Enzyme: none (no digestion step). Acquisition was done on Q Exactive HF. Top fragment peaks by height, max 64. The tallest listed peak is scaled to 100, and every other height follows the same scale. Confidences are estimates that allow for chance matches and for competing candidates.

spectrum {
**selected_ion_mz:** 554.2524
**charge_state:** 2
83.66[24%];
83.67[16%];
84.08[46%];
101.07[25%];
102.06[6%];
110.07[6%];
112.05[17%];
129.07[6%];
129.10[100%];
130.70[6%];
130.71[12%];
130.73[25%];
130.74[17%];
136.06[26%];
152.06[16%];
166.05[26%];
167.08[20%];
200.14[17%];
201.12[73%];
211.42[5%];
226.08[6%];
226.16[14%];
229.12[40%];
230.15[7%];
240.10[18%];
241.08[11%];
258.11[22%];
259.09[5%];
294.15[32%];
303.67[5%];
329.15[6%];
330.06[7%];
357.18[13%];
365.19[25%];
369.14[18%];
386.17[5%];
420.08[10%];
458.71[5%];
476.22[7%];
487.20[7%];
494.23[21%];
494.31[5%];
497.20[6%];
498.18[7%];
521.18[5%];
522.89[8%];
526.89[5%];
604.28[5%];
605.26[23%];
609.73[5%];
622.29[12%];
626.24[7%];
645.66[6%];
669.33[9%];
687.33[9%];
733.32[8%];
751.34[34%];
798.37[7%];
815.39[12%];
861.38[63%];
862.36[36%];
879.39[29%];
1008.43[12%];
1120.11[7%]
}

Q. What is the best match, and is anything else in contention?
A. VEQEQEAKM(ox)
Estimated probability: 99%

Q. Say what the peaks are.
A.
a2 201.12
y7-18 861.38
K-17 immonium 84.08
b2 229.12
y7-17 862.36
y6 751.34
y2 294.15
y7 879.39
y1 166.05
Q immonium 101.07
y3 365.19
y5-17 605.26
int. EQ 258.11
y4 494.23
int. EQ-18 240.10
int. AK 200.14
b3 357.18
y8 1008.43
y5 622.29
y7-64 815.39
y6-64 687.33
y6-18 733.32
y2-64 230.15
y4-18 476.22
E immonium 102.06
int. QEA 329.15
y5-18 604.28
int. QEQ 386.17